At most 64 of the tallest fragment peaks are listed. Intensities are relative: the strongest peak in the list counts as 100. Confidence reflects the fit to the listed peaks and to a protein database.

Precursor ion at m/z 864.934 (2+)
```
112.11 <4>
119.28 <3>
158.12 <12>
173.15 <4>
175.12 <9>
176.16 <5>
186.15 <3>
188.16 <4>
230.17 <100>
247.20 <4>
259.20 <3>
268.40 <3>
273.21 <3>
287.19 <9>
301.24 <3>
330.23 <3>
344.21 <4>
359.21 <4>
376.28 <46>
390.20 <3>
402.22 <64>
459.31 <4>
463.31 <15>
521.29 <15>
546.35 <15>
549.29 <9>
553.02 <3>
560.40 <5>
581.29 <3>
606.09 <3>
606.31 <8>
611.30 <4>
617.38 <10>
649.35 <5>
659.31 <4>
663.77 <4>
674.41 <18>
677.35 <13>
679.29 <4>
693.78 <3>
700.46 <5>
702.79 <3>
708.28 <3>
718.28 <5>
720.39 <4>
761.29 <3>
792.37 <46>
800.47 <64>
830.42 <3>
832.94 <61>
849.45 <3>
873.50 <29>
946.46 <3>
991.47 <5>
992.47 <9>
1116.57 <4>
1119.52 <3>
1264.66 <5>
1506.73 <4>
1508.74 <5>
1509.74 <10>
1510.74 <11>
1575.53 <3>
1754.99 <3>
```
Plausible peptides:
1) (+229.16)-GDFGADAQGAM(+15.99)SK(+229.16) (prob. 0.99)
Elemental formula: C67[13C]8H119N17[15N]2O25S | Matched intensity: 66% | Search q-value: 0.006 | Neutral mass: 1727.853 Da | Residues whose order the peaks leave open: A7-Q8, G9-A10
Peak identities:
```
112.11 <4> ?
119.28 <3> ?
158.12 <12> ?
173.15 <4> ?
175.12 <9> ?
176.16 <5> ?
186.15 <3> ?
188.16 <4> ?
230.17 <100> tag ion
247.20 <4> ?
259.20 <3> a1
268.40 <3> ?
273.21 <3> ?
287.19 <9> b1
301.24 <3> ?
330.23 <3> ?
344.21 <4> ?
359.21 <4> ?
376.28 <46> y1
390.20 <3> ?
402.22 <64> b2
459.31 <4> ?
463.31 <15> y2
521.29 <15> a3
546.35 <15> y3-CH4SO
549.29 <9> b3
553.02 <3> ?
560.40 <5> ?
581.29 <3> ?
606.09 <3> ?
606.31 <8> b4
611.30 <4> ?
617.38 <10> y4-CH4SO
649.35 <5> a5
659.31 <4> ?
663.77 <4> ?
674.41 <18> y5-CH4SO
677.35 <13> b5
679.29 <4> ?
693.78 <3> ?
700.46 <5> ?
702.79 <3> ?
708.28 <3> ?
718.28 <5> ?
720.39 <4> y5-H2O
761.29 <3> ?
792.37 <46> b6
800.47 <64> ?
830.42 <3> ?
832.94 <61> parent-CH4SO^2
849.45 <3> ?
873.50 <29> y7-CH4SO
946.46 <3> ?
991.47 <5> b8
992.47 <9> ?
1116.57 <4> ?
1119.52 <3> b10
1264.66 <5> ?
1506.73 <4> ?
1508.74 <5> ?
1509.74 <10> ?
1510.74 <11> ?
1575.53 <3> ?
1754.99 <3> ?
```

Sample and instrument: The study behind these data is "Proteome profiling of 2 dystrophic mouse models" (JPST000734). The sample analysed here came from Mus musculus. The sample: strain: C57BL/6 background; material: tibialis anterior muscle; health: mixed: healthy and Duchenne muscular dystrophy models; multiplexed genotypes: wild type, mdx, mdx52 (3 mice each); fraction: IEF fraction 21. Protease for the digest: trypsin. Peptides were fragmented with HCD and the spectra were recorded on Q Exactive.